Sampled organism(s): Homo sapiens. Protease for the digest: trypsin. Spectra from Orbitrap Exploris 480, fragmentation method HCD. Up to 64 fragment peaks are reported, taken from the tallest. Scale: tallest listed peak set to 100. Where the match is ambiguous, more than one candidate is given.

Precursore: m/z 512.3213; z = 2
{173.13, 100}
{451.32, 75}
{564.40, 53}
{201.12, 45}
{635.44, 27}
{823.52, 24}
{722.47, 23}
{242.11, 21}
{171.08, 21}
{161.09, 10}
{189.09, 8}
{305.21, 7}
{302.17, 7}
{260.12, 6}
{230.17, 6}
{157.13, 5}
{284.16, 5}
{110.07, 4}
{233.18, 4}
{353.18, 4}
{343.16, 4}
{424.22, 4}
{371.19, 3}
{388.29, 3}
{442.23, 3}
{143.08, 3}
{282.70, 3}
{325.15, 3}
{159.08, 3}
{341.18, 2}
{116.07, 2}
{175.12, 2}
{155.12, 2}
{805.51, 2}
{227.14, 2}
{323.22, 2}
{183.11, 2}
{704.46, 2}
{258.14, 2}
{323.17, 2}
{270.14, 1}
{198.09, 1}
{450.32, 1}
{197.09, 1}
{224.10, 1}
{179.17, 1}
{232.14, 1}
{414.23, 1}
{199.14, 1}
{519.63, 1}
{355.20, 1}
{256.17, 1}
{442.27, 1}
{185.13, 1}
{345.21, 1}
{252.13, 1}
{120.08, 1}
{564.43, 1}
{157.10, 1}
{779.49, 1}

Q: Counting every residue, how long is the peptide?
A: Residues: 7.

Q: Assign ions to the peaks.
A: 173.13 (a2) | 451.32 (y1) | 564.40 (y2) | 201.12 (b2) | 635.44 (y3) | 823.52 (y5) | 722.47 (y4) | 242.11 (int TSA-H2O) | 171.08 (int TS-H2O) | 161.09 (int TS-CO) | 189.09 (int TS) | 305.21 (intact tag) | 302.17 (b3) | 260.12 (int TSA) | 157.13 (int AL-CO) | 284.16 (b3-H2O) | 371.19 (b4-H2O) | 442.23 (b5-H2O) | 159.08 (int SA) | 805.51 (y5-H2O) | 183.11 (b2-H2O) | 704.46 (y4-H2O) | 185.13 (int AL)

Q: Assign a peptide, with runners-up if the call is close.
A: TVTSALK[TMTpro]
Probability correct: 99%

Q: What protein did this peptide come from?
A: EH domain-containing protein 2 (EHD2, Q9NZN4), residues 20 to 26.

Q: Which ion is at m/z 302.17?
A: The peak at m/z 302.17 is assigned to b3, which represents the first 3 residues (TVT), charge 1+.

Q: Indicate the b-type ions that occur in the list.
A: b2 and b3.

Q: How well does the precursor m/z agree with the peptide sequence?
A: The expected m/z is 512.3221, making the error -1.6 ppm.